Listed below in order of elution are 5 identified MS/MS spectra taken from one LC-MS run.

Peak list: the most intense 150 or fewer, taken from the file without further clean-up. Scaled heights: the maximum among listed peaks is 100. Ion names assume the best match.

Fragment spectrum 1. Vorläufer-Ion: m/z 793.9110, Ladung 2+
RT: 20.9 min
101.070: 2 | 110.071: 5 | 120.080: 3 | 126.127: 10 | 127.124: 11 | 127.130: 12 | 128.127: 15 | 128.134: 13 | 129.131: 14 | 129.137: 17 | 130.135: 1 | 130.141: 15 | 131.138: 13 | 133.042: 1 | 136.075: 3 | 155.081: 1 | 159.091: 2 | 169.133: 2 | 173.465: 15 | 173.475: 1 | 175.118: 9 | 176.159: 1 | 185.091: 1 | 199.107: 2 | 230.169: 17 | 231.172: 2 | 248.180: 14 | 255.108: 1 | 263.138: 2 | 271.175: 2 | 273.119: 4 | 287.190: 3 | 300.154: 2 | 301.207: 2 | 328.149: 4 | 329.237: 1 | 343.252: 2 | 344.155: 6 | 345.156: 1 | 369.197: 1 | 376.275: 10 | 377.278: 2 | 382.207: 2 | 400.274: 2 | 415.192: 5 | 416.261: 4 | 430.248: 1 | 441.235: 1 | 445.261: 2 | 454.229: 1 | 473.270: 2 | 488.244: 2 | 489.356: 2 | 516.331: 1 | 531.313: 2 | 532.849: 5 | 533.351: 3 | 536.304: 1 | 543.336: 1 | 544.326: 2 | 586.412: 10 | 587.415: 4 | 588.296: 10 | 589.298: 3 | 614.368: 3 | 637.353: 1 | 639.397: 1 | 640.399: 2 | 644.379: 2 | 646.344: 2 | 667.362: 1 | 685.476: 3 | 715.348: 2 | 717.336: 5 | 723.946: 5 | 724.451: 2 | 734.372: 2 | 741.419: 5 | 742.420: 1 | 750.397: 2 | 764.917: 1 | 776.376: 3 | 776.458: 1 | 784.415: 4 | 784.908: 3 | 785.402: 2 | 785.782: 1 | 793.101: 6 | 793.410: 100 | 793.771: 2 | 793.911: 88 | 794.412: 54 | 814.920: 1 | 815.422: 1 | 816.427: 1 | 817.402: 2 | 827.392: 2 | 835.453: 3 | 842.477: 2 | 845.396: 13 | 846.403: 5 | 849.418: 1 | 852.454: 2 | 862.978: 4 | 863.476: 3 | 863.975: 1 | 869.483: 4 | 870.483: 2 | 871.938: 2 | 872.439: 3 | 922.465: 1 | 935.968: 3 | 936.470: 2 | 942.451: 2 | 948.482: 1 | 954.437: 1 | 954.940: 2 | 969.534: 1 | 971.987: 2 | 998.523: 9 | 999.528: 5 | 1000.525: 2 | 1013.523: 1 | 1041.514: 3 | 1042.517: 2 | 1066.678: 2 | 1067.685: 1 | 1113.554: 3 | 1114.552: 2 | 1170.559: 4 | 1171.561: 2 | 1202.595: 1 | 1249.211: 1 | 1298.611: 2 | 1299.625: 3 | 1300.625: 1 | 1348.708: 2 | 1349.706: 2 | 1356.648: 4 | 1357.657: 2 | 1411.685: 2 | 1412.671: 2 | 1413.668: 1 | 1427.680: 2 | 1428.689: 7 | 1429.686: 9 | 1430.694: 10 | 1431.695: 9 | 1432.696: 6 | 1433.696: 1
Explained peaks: 101.070 is immonium Q | 126.127 is reporter | 127.124 is reporter | 127.130 is reporter | 128.127 is reporter | 128.134 is reporter | 129.131 is reporter | 129.137 is reporter | 130.135 is reporter | 130.141 is reporter | 131.138 is reporter | 159.091 is immonium W | 175.118 is y1 | 230.169 is cleaved tag | 231.172 is cleaved tag iso1 | 271.175 is y2-NH3 | 287.190 is b1 | 416.261 is y3 | 454.229 is int(EQPV) | 473.270 is b2 | 588.296 is b3 | 589.298 is b3 iso1 | 644.379 is y5 | 717.336 is b4 | 741.419 is y6 | 742.420 is y6 iso1 | 784.415 is p-H2O++ | 793.410 is p++ | 793.911 is p++ iso1 | 794.412 is p++ iso2 | 817.402 is a5 | 827.392 is b5-H2O | 845.396 is b5 | 846.403 is b5 iso1 | 852.454 is y7-NH3 | 869.483 is y7 | 870.483 is y7 iso1 | 942.451 is b6 | 998.523 is y8 | 999.528 is y8 iso1 | 1000.525 is y8 iso2 | 1013.523 is a7 | 1041.514 is b7 | 1042.517 is b7 iso1 | 1113.554 is y9 | 1114.552 is y9 iso1 | 1170.559 is b8 | 1171.561 is b8 iso1 | 1298.611 is b9 | 1299.625 is y10 | 1300.625 is y10 iso1 | 1411.685 is b10
Sequences that fit:
#1 [+229.1629]-GWDEQPVEQLR picked at isotope +1: confident, 99%

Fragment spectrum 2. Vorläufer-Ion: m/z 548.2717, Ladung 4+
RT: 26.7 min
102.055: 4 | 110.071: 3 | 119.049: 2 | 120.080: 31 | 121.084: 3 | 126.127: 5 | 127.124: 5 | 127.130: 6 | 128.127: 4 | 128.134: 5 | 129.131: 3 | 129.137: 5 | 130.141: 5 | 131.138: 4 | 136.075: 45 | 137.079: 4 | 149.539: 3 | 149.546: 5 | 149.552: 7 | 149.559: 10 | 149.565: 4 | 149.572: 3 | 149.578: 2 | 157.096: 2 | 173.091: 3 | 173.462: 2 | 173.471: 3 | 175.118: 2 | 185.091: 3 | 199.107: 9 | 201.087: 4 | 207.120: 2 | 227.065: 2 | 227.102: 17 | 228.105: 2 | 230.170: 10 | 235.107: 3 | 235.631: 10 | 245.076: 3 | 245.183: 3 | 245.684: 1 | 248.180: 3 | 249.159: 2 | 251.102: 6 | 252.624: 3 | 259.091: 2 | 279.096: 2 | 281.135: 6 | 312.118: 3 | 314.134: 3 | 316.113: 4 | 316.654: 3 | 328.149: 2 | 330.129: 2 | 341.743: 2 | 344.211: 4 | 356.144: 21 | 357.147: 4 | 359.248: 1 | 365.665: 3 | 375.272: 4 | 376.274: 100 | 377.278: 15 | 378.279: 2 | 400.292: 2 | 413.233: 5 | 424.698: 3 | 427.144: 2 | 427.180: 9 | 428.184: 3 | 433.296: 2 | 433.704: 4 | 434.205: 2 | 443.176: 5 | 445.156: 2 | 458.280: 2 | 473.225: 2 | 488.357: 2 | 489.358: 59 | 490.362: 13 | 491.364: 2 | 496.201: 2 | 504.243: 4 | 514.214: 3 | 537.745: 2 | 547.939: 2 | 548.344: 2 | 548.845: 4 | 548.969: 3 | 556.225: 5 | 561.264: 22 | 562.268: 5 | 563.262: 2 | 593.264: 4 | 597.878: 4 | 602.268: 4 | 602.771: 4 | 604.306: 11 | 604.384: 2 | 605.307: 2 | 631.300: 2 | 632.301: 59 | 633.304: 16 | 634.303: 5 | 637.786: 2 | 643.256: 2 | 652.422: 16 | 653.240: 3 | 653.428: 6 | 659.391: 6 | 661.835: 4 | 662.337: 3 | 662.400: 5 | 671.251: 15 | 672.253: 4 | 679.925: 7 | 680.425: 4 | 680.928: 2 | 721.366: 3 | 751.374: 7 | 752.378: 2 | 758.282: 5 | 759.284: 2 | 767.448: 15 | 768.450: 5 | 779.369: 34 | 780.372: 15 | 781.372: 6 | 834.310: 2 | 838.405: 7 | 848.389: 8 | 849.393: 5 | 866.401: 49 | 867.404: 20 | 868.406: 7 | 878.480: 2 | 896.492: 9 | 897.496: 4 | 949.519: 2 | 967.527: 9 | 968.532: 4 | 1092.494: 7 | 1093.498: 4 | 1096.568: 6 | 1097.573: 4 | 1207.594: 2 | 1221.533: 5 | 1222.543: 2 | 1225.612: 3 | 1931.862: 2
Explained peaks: 102.055 is immonium E | 120.080 is immonium F | 121.084 is immonium F iso1 | 126.127 is reporter | 127.124 is reporter | 127.130 is reporter | 128.127 is reporter | 128.134 is reporter | 129.131 is reporter | 129.137 is reporter | 130.141 is reporter | 131.138 is reporter | 136.075 is immonium Y | 137.079 is immonium Y iso1 | 157.096 is int(SP-CO) | 173.091 is int(EA-CO) | 185.091 is int(SP) | 199.107 is int(PE-CO) | 201.087 is int(EA) | 227.065 is int(ED-H2O) | 227.102 is int(PE) | 228.105 is int(PE) iso1 | 230.170 is cleaved tag | 235.107 is int(FS) | 245.076 is int(ED) | 245.183 is y2++ | 245.684 is y2++ iso1 | 251.102 is int(DY-CO) | 259.091 is int(EE) | 279.096 is int(DY) | 312.118 is int(EEA-H2O) | 314.134 is int(SPE) | 316.113 is int(AED) | 330.129 is int(EEA) | 344.211 is b1 | 356.144 is int(PEE) | 357.147 is int(PEE) iso1 | 359.248 is y1-NH3 | 376.274 is y1 | 377.278 is y1 iso1 | 378.279 is y1 iso2 | 427.180 is int(PEEA) | 428.184 is int(PEEA) iso1 | 443.176 is int(SPEE) | 445.156 is int(EAED) | 489.358 is y2 | 490.362 is y2 iso1 | 491.364 is y2 iso2 | 504.243 is b2 | 556.225 is int(PEEAE) | 561.264 is b3 | 562.268 is b3 iso1 | 604.306 is y8-H2O++ | 632.301 is b4 | 633.304 is b4 iso1 | 634.303 is b4 iso2 | 652.422 is y3 | 653.428 is y3 iso1 | 661.835 is y9++ | 662.337 is y9++ iso1 | 671.251 is int(PEEAED) | 672.253 is int(PEEAED) iso1 | 751.374 is a5 | 752.378 is a5 iso1 | 767.448 is y4 | 768.450 is y4 iso1 | 779.369 is b5 | 780.372 is b5 iso1 | 781.372 is b5 iso2 | 838.405 is a6 | 848.389 is b6-H2O | 849.393 is b6-H2O iso1 | 866.401 is b6 | 867.404 is b6 iso1 | 868.406 is b6 iso2 | 878.480 is y5-H2O | 896.492 is y5 | 897.496 is y5 iso1 | 949.519 is y6-H2O | 967.527 is y6 | 968.532 is y6 iso1 | 1092.494 is b8 | 1093.498 is b8 iso1 | 1096.568 is y7 | 1097.573 is y7 iso1 | 1207.594 is y8-H2O | 1221.533 is b9 | 1222.543 is b9 iso1 | 1225.612 is y8
Sequences that fit:
#1 [+229.1629]-NC[+57.0215]GAFSPEEAEDYLK[+229.1629] picked at isotope +2: confident, 99%

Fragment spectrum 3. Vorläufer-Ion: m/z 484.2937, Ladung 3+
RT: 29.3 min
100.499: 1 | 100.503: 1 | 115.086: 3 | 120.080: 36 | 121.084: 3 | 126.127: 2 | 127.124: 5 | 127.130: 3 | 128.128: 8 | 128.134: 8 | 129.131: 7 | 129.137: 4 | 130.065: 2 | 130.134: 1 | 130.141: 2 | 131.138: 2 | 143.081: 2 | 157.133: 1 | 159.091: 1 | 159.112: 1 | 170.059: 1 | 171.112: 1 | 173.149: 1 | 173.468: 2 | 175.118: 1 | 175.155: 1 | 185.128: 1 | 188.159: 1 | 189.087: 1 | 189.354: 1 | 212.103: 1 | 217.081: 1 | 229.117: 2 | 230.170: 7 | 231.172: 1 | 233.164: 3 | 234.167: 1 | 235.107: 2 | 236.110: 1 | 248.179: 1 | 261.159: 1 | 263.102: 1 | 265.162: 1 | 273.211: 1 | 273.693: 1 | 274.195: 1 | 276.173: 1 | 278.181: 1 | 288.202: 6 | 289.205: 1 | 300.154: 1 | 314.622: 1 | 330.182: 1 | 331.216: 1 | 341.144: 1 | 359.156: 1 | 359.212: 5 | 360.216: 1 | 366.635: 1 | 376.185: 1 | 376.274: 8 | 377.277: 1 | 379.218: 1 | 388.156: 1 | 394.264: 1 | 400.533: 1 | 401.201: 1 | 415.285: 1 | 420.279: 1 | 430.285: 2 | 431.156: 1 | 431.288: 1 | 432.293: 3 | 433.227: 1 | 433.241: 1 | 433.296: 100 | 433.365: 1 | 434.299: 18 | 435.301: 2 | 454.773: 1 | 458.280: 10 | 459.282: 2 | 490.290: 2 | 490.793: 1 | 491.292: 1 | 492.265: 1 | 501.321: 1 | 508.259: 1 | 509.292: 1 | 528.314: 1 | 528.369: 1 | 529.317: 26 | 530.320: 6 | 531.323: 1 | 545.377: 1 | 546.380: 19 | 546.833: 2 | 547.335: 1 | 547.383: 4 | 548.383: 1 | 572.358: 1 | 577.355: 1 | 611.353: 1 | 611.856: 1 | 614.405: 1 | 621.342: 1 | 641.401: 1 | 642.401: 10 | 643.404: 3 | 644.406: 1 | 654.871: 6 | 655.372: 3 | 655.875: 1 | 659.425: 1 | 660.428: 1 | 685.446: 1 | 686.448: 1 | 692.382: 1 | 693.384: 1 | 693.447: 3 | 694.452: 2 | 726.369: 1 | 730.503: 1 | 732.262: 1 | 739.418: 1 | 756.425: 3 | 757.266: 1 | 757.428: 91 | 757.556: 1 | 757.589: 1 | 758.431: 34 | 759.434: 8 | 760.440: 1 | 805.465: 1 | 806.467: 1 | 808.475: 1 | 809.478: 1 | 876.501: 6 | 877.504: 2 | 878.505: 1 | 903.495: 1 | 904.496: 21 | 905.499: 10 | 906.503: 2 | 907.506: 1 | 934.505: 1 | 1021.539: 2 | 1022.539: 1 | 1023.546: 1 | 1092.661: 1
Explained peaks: 120.080 is immonium F | 121.084 is immonium F iso1 | 126.127 is reporter | 127.124 is reporter | 127.130 is reporter | 128.128 is reporter | 128.134 is reporter | 129.131 is reporter | 129.137 is reporter | 130.134 is reporter | 130.141 is reporter | 131.138 is reporter | 157.133 is int(AL-CO) | 171.112 is int(VA) | 185.128 is int(AL) | 229.117 is int(LD) | 230.170 is cleaved tag | 231.172 is cleaved tag iso1 | 233.164 is int(FI-CO) | 234.167 is int(FI-CO) iso1 | 235.107 is int(DF-CO) | 236.110 is int(DF-CO) iso1 | 261.159 is int(FI) | 263.102 is int(DF) | 273.693 is y3++ | 274.195 is y3++ iso1 | 300.154 is int(ALD) | 331.216 is a1 | 359.212 is b1 | 360.216 is b1 iso1 | 376.185 is int(LDF) | 376.274 is y1 | 377.277 is y1 iso1 | 415.285 is y2-H2O | 430.285 is a2 | 431.288 is a2 iso1 | 433.296 is y2 | 434.299 is y2 iso1 | 435.301 is y2 iso2 | 458.280 is b2 | 459.282 is b2 iso1 | 501.321 is a3 | 528.369 is y3-H2O | 529.317 is b3 | 530.320 is b3 iso1 | 531.323 is b3 iso2 | 546.380 is y3 | 547.383 is y3 iso1 | 548.383 is y3 iso2 | 614.405 is a4 | 642.401 is b4 | 643.404 is b4 iso1 | 644.406 is b4 iso2 | 693.447 is y4 | 694.452 is y4 iso1 | 739.418 is b5-H2O | 757.428 is b5 | 758.431 is b5 iso1 | 759.434 is b5 iso2 | 760.440 is b5 iso3 | 808.475 is y5 | 809.478 is y5 iso1 | 876.501 is a6 | 877.504 is a6 iso1 | 878.505 is a6 iso2 | 904.496 is b6 | 905.499 is b6 iso1 | 906.503 is b6 iso2 | 907.506 is b6 iso3
Sequences that fit:
#1 [+229.1629]-EVALDFIGK[+229.1629] picked at isotope +1: confident, 99%

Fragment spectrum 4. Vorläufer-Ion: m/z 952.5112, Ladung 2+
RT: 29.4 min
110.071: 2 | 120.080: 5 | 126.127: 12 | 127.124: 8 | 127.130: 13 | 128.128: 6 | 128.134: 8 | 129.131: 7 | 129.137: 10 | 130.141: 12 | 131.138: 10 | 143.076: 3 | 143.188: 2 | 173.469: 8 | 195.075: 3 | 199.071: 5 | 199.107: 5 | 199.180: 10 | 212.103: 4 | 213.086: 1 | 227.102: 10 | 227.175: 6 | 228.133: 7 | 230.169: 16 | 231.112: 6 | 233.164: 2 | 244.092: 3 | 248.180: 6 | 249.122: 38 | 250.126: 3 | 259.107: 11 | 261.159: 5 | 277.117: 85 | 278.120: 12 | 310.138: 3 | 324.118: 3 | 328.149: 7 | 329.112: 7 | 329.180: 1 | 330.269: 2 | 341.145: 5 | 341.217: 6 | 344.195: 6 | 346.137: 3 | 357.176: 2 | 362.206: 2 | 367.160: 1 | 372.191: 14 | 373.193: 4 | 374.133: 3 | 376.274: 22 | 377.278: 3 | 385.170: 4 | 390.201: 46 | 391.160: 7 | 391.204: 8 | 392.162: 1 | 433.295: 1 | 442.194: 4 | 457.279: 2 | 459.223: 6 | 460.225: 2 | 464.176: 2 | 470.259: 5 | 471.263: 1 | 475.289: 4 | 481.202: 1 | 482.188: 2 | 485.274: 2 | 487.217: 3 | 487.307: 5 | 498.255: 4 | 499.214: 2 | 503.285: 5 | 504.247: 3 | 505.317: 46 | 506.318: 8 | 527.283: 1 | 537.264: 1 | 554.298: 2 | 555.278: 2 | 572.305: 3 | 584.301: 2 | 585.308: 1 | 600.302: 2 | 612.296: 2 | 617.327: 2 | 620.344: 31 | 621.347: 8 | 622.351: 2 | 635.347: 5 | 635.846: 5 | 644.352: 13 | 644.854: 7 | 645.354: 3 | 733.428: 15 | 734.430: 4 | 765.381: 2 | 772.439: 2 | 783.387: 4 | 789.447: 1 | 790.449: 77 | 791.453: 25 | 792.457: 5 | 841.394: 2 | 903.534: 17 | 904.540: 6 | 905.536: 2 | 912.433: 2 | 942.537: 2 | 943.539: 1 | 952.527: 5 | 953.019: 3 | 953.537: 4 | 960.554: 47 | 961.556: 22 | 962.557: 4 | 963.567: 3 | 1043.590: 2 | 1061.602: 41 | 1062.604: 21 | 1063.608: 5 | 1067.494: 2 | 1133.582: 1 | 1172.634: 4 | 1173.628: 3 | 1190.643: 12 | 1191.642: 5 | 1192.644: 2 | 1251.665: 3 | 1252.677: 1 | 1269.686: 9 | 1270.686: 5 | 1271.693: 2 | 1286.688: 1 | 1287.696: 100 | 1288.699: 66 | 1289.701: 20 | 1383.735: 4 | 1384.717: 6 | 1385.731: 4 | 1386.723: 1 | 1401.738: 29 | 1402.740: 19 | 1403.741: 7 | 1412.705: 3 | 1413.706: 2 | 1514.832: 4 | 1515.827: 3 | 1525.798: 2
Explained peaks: 120.080 is immonium F | 126.127 is reporter | 127.124 is reporter | 127.130 is reporter | 128.128 is reporter | 128.134 is reporter | 129.131 is reporter | 129.137 is reporter | 130.141 is reporter | 131.138 is reporter | 199.107 is int(PE-CO) | 199.180 is int(LI-CO) | 212.103 is int(NP) | 227.102 is int(PE) | 227.175 is int(LI) | 228.133 is int(IN) | 230.169 is cleaved tag | 233.164 is int(FL-CO) | 249.122 is a2 | 250.126 is a2 iso1 | 259.107 is b2-H2O | 261.159 is int(FL) | 277.117 is b2 | 278.120 is b2 iso1 | 310.138 is int(PET-H2O) | 328.149 is int(PET) | 329.180 is int(TGLG) | 341.145 is int(NPE) | 341.217 is int(LIN) | 362.206 is a3 | 372.191 is b3-H2O | 373.193 is b3-H2O iso1 | 376.274 is y1 | 377.278 is y1 iso1 | 385.170 is int(PETG) | 390.201 is b3 | 391.204 is b3 iso1 | 442.194 is int(NPET) | 475.289 is a4 | 485.274 is b4-H2O | 487.307 is y2-H2O | 498.255 is int(PETGL) | 503.285 is b4 | 505.317 is y2 | 506.318 is y2 iso1 | 555.278 is int(PETGLG) | 600.302 is b5-NH3 | 617.327 is b5 | 620.344 is y3 | 621.347 is y3 iso1 | 622.351 is y3 iso2 | 635.347 is y10-H2O++ | 635.846 is y10-H2O++ iso1 | 644.352 is y10++ | 644.854 is y10++ iso1 | 645.354 is y10++ iso2 | 733.428 is y4 | 734.430 is y4 iso1 | 772.439 is y5-H2O | 790.449 is y5 | 791.453 is y5 iso1 | 792.457 is y5 iso2 | 903.534 is y6 | 904.540 is y6 iso1 | 905.536 is y6 iso2 | 942.537 is y7-H2O | 943.539 is y7-H2O iso1 | 960.554 is y7 | 961.556 is y7 iso1 | 962.557 is y7 iso2 | 963.567 is y7 iso3 | 1043.590 is y8-H2O | 1061.602 is y8 | 1062.604 is y8 iso1 | 1063.608 is y8 iso2 | 1172.634 is y9-H2O | 1173.628 is y9-H2O iso1 | 1190.643 is y9 | 1191.642 is y9 iso1 | 1192.644 is y9 iso2 | 1269.686 is y10-H2O | 1270.686 is y10-H2O iso1 | 1271.693 is y10-H2O iso2 | 1287.696 is y10 | 1288.699 is y10 iso1 | 1289.701 is y10 iso2 | 1383.735 is y11-H2O | 1384.717 is y11-NH3 | 1385.731 is y11-NH3 iso1 | 1386.723 is y11-NH3 iso2 | 1401.738 is y11 | 1402.740 is y11 iso1 | 1403.741 is y11 iso2 | 1514.832 is y12 | 1515.827 is y12 iso1
Sequences that fit:
#1 EFLINPETGLGLDEK[+229.1629]: confident, 99%

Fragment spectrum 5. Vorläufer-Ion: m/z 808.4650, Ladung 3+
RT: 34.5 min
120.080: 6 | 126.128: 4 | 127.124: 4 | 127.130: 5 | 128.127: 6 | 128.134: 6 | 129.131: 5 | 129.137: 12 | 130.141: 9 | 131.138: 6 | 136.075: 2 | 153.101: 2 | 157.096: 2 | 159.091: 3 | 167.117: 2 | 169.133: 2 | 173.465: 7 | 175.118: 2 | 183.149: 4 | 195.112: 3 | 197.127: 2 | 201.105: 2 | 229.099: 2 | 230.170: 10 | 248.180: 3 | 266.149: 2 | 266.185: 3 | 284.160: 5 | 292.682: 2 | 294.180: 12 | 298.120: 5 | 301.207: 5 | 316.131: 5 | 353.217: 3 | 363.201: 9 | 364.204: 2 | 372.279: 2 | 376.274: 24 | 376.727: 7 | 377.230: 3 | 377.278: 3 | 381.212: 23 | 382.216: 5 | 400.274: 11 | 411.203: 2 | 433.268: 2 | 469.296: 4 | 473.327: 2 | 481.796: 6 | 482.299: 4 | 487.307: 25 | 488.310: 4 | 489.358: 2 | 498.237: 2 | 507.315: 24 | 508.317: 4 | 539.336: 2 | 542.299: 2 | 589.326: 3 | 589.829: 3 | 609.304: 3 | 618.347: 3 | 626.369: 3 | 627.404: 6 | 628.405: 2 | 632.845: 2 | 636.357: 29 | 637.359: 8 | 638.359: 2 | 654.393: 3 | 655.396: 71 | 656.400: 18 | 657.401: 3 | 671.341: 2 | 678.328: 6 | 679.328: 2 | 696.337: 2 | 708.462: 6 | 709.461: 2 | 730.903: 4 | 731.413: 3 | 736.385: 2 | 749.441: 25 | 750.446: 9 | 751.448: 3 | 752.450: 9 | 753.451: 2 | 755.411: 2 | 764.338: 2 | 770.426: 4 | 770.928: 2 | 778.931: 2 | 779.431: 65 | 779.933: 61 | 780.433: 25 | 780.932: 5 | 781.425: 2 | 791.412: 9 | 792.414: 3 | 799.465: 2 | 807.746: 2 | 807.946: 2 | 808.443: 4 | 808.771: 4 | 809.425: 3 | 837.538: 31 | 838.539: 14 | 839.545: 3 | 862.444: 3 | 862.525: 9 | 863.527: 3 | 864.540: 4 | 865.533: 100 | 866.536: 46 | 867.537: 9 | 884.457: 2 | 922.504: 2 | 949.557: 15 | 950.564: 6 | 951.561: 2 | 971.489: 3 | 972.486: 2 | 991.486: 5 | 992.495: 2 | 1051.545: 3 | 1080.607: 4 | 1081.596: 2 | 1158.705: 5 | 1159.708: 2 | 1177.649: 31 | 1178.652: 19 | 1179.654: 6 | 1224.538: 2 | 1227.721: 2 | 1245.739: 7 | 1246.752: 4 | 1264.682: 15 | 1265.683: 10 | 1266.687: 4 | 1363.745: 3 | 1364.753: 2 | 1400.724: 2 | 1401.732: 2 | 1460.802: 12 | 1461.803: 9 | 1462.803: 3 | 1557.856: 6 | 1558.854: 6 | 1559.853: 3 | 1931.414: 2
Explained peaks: 126.128 is reporter | 127.124 is reporter | 127.130 is reporter | 128.127 is reporter | 128.134 is reporter | 129.131 is reporter | 129.137 is reporter | 130.141 is reporter | 131.138 is reporter | 167.117 is int(PP-CO) | 169.133 is int(PV-CO) | 195.112 is int(PP) | 197.127 is int(PV) | 201.105 is int(PM-CO) | 229.099 is int(PM) | 230.170 is cleaved tag | 266.149 is int(PAP) | 284.160 is int(VSP) | 294.180 is int(PPV) | 298.120 is int(SPM-H2O) | 301.207 is b1 | 316.131 is int(SPM) | 372.279 is a2 | 376.274 is y1 | 377.278 is y1 iso1 | 381.212 is int(PPVS) | 382.216 is int(PPVS) iso1 | 400.274 is b2 | 469.296 is b3-H2O | 487.307 is b3 | 488.310 is b3 iso1 | 507.315 is y2 | 508.317 is y2 iso1 | 542.299 is int(PMSLL) | 589.326 is y8++ | 589.829 is y8++ iso1 | 609.304 is int(PPVSPM) | 618.347 is y3-H2O | 627.404 is a5 | 628.405 is a5 iso1 | 632.845 is y9++ | 636.357 is y3 | 637.359 is y3 iso1 | 638.359 is y3 iso2 | 655.396 is b5 | 656.400 is b5 iso1 | 657.401 is b5 iso2 | 671.341 is int(PMSLLE) | 730.903 is y11++ | 749.441 is y4 | 750.446 is y4 iso1 | 751.448 is y4 iso2 | 752.450 is b6 | 753.451 is b6 iso1 | 770.426 is y12-H2O++ | 770.928 is y12-H2O++ iso1 | 779.431 is y12++ | 779.933 is y12++ iso1 | 780.433 is y12++ iso2 | 780.932 is y12++ iso3 | 837.538 is a7 | 838.539 is a7 iso1 | 839.545 is a7 iso2 | 862.525 is y5 | 863.527 is y5 iso1 | 865.533 is b7 | 866.536 is b7 iso1 | 867.537 is b7 iso2 | 949.557 is y6 | 950.564 is y6 iso1 | 951.561 is y6 iso2 | 1158.705 is b10 | 1159.708 is b10 iso1 | 1177.649 is y8 | 1178.652 is y8 iso1 | 1179.654 is y8 iso2 | 1227.721 is b11-H2O | 1245.739 is b11 | 1246.752 is b11 iso1 | 1264.682 is y9 | 1265.683 is y9 iso1 | 1266.687 is y9 iso2 | 1363.745 is y10 | 1364.753 is y10 iso1 | 1460.802 is y11 | 1461.803 is y11 iso1 | 1462.803 is y11 iso2 | 1557.856 is y12 | 1558.854 is y12 iso1 | 1559.853 is y12 iso2
Sequences that fit:
#1 [+229.1629]-AVSPAPLPPVSPMSLLEMK[+229.1629] picked at isotope +1: confident, 99%

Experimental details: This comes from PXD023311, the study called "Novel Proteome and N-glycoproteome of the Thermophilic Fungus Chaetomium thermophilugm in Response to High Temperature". The sample was prepared from Thermochaetoides thermophila. Conditions of this sample: strain: CGMCC 3.17990; material: mycelium; medium: CCM medium; time: 3 days growth; temperature: 30, 50 and 55 °C mixed in one TMT set; fraction: 5. Protease used: trypsin. Precursors were fragmented using HCD; instrument: Q Exactive Plus.